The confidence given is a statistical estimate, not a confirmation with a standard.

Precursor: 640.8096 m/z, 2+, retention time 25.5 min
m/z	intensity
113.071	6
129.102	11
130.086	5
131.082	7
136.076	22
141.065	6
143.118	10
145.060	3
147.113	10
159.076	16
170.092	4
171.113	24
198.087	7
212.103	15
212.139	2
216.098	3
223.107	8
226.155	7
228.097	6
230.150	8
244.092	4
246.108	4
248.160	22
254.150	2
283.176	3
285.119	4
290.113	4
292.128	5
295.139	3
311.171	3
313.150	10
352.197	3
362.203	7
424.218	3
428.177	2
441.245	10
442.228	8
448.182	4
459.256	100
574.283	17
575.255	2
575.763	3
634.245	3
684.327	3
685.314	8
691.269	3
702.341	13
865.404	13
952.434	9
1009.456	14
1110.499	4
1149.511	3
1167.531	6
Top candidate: LGTGSYQDPNTK
Confidence: very strong, 99%
Lower-ranked matches: none
PTMs: none
Elemental formula: C54H85N15O21
Monoisotopic mass: 1279.6044 Da
Error: +0.2 ppm
Explained intensity: 88%
Bonds covered: 11 of 11
Protein: Peptidyl-prolyl cis-trans isomerase (Synpcc7942_0653, Q31QI4)
Protein's organism: Synechococcus elongatus
Observed mass: 1279.605 Da
Cleavage: one end was not made by the enzyme
Annotation: 459.256 -> y4 | 171.113 -> b2 | 136.076 -> Imm-Y | 248.160 -> y2 | 574.283 -> y5 | 159.076 -> internal GT | 212.103 -> internal PN | 1009.456 -> y9 | 865.404 -> y7 | 702.341 -> y6 | 129.102 -> y1-H2O | 147.113 -> y1 | 143.118 -> a2 | 441.245 -> y4-H2O | 313.150 -> internal PNT | 952.434 -> y8 | 442.228 -> y4-NH3 | 230.150 -> y2-H2O | 685.314 -> y6-NH3 | 131.082 -> internal GT-CO | 362.203 -> y3 | 198.087 -> internal NT-H2O | 141.065 -> internal GT-H2O | 228.097 -> internal TGS-H2O | 1167.531 -> y11 | 130.086 -> y1-NH3 | 292.128 -> internal YQ | 1110.499 -> y10 | 244.092 -> internal QD | 246.108 -> internal TGS | 216.098 -> internal NT | 311.171 -> b4-H2O | 295.139 -> internal PNT-H2O | 684.327 -> y6-H2O | 145.060 -> internal GS | 1149.511 -> y11-H2O | 254.150 -> b3-H2O | 428.177 -> internal DPNT

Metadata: The sample derives from Synechococcus elongatus PCC 7942 = FACHB-805. Digestion was done with trypsin. Instrument for these spectra: Q Exactive.